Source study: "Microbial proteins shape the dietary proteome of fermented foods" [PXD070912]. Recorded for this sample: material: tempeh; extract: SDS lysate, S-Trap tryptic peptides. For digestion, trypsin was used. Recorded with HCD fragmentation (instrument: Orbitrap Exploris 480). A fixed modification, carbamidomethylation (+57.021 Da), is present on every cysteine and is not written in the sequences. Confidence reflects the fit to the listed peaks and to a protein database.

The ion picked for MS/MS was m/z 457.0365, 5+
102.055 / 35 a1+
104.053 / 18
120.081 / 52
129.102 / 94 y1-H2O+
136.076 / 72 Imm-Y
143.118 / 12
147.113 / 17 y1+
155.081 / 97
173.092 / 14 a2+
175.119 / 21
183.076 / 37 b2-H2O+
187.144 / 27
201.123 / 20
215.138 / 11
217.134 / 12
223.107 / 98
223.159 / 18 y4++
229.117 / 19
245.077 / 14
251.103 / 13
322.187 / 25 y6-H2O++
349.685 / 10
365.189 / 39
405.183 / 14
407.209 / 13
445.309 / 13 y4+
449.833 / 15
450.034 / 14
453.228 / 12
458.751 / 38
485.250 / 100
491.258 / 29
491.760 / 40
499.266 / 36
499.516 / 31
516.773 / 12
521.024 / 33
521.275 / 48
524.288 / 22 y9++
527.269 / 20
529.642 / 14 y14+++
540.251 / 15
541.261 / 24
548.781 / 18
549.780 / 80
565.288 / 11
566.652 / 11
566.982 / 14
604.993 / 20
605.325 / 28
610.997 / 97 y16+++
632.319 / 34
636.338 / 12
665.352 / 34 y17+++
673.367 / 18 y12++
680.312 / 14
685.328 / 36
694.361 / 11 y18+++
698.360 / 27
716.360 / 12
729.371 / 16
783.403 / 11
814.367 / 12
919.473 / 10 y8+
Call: EASYDEIKNAIKEESEGKLK
Assignment confidence: 90%
PTMs: none
Precursor error: -1.1 ppm
Matched intensity: 29%
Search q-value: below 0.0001
Observed mass: 2280.146 Da
Order not shown by the fragments: E1-A2, D5-E6, I7-K8, N9-I11, E13-E16, G17-L19